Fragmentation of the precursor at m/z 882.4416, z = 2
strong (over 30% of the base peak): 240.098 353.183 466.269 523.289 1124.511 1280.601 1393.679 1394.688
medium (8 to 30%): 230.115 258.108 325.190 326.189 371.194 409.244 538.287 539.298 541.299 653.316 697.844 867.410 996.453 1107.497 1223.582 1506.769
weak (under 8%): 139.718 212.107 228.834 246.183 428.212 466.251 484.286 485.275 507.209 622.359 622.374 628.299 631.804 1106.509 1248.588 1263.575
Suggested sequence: E(+57.02)ALLGVQEDVDEYVK
Confidence: 35%
Close rivals: (+57.02)-EALLGVQEDVDEYVK [10%]
Observed mass: 1762.869 Da
Annotation (best match): 246.183 = y2; 409.244 = y3; 538.287 = y4; 653.316 = y5; 867.410 = y7; 996.453 = y8; 1124.511 = y9; 1223.582 = y10; 1280.601 = y11; 1393.679 = y12; 1506.769 = y13; 258.108 = b2; 371.194 = b3; 541.299 = b5; 1106.509 = y9-H2O; 1263.575 = y11-NH3; 631.804 = y11-H2O++; 240.098 = b2-H2O; 353.183 = b3-H2O; 466.269 = b4-H2O; 523.289 = b5-H2O; 622.359 = b6-H2O; 230.115 = a2; 507.209 = internal VDEY; 1394.688 = y12 13C

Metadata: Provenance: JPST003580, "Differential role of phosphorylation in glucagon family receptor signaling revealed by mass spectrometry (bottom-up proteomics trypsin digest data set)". The specimen is from Homo sapiens. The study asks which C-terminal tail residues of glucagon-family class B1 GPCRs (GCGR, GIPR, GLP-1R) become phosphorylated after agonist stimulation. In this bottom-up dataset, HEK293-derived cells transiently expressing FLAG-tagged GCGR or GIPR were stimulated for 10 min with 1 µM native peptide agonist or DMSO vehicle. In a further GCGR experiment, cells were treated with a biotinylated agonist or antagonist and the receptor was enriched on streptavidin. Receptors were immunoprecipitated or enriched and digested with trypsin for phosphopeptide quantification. Conditions of this sample: strain: FreeStyle 293-F; material: cells; treatment: glucagon (1-29); dose: 1 µM; time: 10 min. The peptides result from digestion with trypsin.